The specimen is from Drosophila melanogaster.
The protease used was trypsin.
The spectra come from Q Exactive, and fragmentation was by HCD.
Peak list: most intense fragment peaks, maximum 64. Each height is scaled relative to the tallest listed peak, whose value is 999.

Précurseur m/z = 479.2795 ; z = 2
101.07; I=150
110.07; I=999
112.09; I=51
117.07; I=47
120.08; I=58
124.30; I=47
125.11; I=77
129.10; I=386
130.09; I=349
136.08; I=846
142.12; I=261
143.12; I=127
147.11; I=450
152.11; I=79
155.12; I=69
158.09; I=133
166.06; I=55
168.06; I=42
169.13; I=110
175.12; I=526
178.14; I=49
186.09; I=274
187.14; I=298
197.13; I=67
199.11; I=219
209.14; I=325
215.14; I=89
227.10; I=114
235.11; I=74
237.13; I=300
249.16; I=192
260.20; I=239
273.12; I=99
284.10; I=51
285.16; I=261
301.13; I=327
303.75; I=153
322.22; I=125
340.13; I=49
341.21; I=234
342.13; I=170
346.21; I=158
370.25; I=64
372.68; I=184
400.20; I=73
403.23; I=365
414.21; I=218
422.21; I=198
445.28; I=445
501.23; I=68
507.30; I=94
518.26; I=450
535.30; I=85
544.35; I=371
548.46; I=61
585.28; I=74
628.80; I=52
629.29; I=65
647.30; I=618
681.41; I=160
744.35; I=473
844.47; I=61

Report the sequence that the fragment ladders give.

The neutral mass is 956.544 Da for the 2+ precursor at m/z 479.2795.

Stepping through the y ions from the C-terminus, beginning from water plus a proton (19.018):
y1 147.11: +128.09 = K
y2 260.20: +113.09 = L/I
y4 445.28: +185.08 = perhaps A + N, or G + Q (order unknown)
y5 544.35: +99.07 = V
y6 681.41: +137.06 = H
y7 844.47: +163.06 = Y
Mass difference, last y ion to MH+: 113.08 = L/I

These steps get as far as LYHV{185.08}LK, leaving the gaps open. L stands for leucine or isoleucine, which have the same mass.

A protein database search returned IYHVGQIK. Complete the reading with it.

185.08 = GQ (calculated 185.080)
The whole peptide comes to 956.544 Da, against 956.544 measured.

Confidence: 99%
Peak annotations: [(101.07, "imm. Q"), (110.07, "imm. H"), (129.10, "y1-H2O"), (130.09, "y1-NH3"), (136.08, "imm. Y"), (147.11, "y1"), (249.16, "a2"), (260.20, "y2"), (285.16, "int(VGQ)"), (341.21, "y6(2+)"), (370.25, "y3-H2O"), (400.20, "int(YHV)"), (414.21, "b3"), (422.21, "int(HVGQ)"), (445.28, "y4"), (544.35, "y5"), (681.41, "y6"), (844.47, "y7")]
Probable co-eluting peptide: LTPEDIDR/2 at m/z 479.75, with y1 175.12, b2 215.14, y3 403.23, y4 518.26, y5 647.30, y6 744.35